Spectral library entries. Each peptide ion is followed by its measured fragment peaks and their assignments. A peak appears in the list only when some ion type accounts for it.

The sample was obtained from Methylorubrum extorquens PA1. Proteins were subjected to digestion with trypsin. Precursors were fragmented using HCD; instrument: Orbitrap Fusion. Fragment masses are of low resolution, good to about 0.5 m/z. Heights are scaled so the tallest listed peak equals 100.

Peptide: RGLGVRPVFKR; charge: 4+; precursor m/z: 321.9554
120.2 (93.9) = F immonium
129.2 (51.2) = a1
157.1 (18.6) = y1-H2O
175.1 (100.0) = y1
186.2 (19.9) = a2
214.1 (66.0) = b2
299.3 (12.6) = a3
303.2 (44.0) = y2
368.7 (25.0) = b7++
384.2 (26.6) = b4
401.8 (11.4) = y6++
418.4 (17.8) = b8++
450.3 (25.9) = y3
480.0 (47.5) = y8++
483.2 (11.1) = b5
564.8 (12.2) = y10++
646.4 (24.0) = y5
Confidence: 0.99

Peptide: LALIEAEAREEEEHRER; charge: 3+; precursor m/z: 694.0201
175.1 (51.5) = y1
298.2 (29.5) = b3
428.3 (28.9) = y6++
595.2 (62.4) = y14+++
597.6 (27.7) = y4
632.9 (100.0) = y15+++
656.5 (41.2) = y16+++
670.9 (39.7) = y10++
771.1 (36.3) = y12++
835.6 (51.6) = y13++
892.4 (33.0) = y14++
984.2 (29.8) = y16++
Confidence: 0.99